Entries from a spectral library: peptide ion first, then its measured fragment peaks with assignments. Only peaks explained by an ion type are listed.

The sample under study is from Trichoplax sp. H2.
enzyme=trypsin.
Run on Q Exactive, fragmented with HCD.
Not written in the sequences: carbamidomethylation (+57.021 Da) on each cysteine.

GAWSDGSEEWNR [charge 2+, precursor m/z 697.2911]
(101.071,8)[a2] (102.055,6)[imm. E] (129.066,3)[b2] (159.091,100)[imm. W] (175.118,13)[y1] (246.123,2)[int(WS-CO)] (274.119,4)[int(WS)] (289.160,4)[y2] (297.132,3)[b3-H2O] (315.143,9)[b3]
(475.240,9)[y3] (604.286,5)[y4] (733.324,3)[y5] (820.349,4)[y6] (877.379,18)[y7] (992.405,19)[y8] (1079.434,36)[y9]
How sure: very strong, 99%

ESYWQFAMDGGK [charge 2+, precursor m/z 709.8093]
(101.072,9)[imm. Q] (102.056,2)[a1] (120.081,23)[imm. F] (129.103,12)[y1-H2O] (130.087,2)[y1-NH3] (136.076,100)[imm. Y] (147.113,8)[y1] (159.092,41)[imm. W] (186.125,3)[y2-H2O] (187.108,20)[y2-NH3]
(189.088,4)[a2] (199.072,7)[b2-H2O] (217.082,7)[b2] (261.156,18)[y3] (315.145,3)[int(WQ)] (322.155,5)[int(YW-CO)] (350.150,8)[int(YW)] (362.133,9)[b3-H2O] (376.186,9)[y4] (380.147,2)[b3]
(507.224,9)[y5] (548.215,5)[b4-H2O] (578.260,18)[y6] (725.330,20)[y7] (836.364,11)[y8-NH3] (853.387,11)[y8] (1039.462,9)[y9]
How sure: very strong, 99%

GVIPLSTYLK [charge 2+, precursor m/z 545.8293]
(84.081,4)[imm. K-NH3] (86.097,100)[imm. L/I] (129.102,15)[a2] (130.086,4)[y1-NH3] (136.076,11)[imm. Y] (147.113,7)[y1] (157.097,9)[b2] (183.149,9)[int(IP-CO)] (201.123,3)[int(LS)] (211.144,4)[int(IP)]
(270.181,4)[b3] (298.176,2)[int(PLS)] (411.242,19)[y7++] (423.256,2)[y3] (562.286,3)[int(PLSTY)] (611.340,9)[y5] (724.423,4)[y6] (821.476,20)[y7]
How sure: very strong, 99%